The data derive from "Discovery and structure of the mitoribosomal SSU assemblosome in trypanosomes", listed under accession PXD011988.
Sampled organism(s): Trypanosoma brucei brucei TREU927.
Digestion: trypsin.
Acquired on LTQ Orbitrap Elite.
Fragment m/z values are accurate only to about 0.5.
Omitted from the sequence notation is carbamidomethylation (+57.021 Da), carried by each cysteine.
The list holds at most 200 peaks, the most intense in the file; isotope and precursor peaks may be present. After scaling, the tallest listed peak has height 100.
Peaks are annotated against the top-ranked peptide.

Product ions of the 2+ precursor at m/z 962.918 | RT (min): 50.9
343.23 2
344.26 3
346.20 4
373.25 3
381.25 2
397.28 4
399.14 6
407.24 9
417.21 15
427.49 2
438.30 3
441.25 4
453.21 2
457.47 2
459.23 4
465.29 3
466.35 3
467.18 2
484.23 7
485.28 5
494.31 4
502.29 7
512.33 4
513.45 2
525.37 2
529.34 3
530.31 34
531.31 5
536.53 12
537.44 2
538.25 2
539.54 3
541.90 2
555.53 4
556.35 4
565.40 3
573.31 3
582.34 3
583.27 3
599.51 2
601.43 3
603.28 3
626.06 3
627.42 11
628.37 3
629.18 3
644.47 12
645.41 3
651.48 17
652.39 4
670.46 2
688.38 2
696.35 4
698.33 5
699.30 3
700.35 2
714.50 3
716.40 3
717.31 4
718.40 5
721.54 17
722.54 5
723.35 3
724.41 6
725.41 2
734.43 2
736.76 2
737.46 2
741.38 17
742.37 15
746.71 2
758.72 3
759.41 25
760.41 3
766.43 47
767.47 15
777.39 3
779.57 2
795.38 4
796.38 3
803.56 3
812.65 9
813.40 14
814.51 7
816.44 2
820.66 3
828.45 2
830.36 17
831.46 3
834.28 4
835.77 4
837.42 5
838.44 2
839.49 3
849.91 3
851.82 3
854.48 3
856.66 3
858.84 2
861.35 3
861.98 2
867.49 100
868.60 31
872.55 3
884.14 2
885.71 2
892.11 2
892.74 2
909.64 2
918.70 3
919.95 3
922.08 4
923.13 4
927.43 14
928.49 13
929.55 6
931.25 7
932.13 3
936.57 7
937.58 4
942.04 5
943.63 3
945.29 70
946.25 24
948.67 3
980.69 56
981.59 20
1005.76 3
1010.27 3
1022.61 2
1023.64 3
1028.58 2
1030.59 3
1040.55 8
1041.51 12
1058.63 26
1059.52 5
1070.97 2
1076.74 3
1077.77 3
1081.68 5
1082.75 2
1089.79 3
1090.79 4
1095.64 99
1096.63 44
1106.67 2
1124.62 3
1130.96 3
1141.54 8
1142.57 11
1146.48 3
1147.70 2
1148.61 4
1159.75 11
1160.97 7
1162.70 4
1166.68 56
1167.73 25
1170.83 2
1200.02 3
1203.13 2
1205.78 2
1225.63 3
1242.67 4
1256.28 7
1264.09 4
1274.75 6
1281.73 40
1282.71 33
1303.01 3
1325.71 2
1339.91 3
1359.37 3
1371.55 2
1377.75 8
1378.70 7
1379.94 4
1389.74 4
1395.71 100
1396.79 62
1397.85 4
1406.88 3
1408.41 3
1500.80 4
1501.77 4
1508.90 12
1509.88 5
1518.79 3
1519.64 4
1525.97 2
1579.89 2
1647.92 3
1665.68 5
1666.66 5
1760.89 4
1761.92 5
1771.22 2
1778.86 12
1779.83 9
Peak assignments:
m/z 407.24: y3
m/z 536.53: y4
m/z 651.48: y5
m/z 766.43: y6
m/z 867.49: y7
m/z 980.69: y8
m/z 1095.64: y9
m/z 1166.68: y10
m/z 1281.73: y11
m/z 1395.71: y12
m/z 1508.90: y13
m/z 812.65: y14++
m/z 417.21: b4
m/z 530.31: b5
m/z 644.47: b6
m/z 759.41: b7
m/z 830.36: b8
m/z 1058.63: b10
m/z 1159.75: b11
m/z 1665.68: b15
m/z 1778.86: b16
m/z 1148.61: y10-H2O
m/z 1377.75: y12-H2O
m/z 399.14: b4-H2O
m/z 512.33: b5-H2O
m/z 627.42: b6-NH3
m/z 741.38: b7-H2O
m/z 813.40: b8-NH3
m/z 927.43: b9-H2O
m/z 1040.55: b10-H2O
m/z 1041.51: b10-NH3
m/z 1141.54: b11-H2O
m/z 1142.57: b11-NH3
m/z 1760.89: b16-H2O
m/z 502.29: a5
m/z 531.31: b5 M+1
m/z 537.44: y4 M+1
m/z 628.37: b6-NH3 M+1
m/z 645.41: b6 M+1
m/z 652.39: y5 M+1
m/z 760.41: b7 M+1
m/z 767.47: y6 M+1
m/z 814.51: b8-NH3 M+1
m/z 831.46: b8 M+1
m/z 868.60: y7 M+1
m/z 981.59: y8 M+1
m/z 1059.52: b10 M+1
m/z 1096.63: y9 M+1
m/z 1167.73: y10 M+1
m/z 1282.71: y11 M+1
m/z 1396.79: y12 M+1
m/z 1509.88: y13 M+1
m/z 1666.66: b15 M+1
m/z 1779.83: b16 M+1
Proposed peptide: ADDDINDADLTDDEFLK
Confidence in the match: 0.99
Measured neutral mass: 1923.821 Da
Order not shown by the fragments: A1-D3